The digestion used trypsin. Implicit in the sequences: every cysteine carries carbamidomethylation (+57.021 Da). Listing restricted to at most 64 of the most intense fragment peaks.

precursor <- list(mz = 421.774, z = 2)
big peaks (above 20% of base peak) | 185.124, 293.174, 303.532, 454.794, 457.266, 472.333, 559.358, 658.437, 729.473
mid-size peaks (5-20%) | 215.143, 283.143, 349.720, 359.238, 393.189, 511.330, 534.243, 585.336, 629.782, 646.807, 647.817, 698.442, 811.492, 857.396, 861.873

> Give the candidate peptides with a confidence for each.
LAVSIAIR (near certain, 99%)

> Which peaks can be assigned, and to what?
359.238 y3, 472.333 y4, 559.358 y5, 658.437 y6, 729.473 y7, 185.124 b2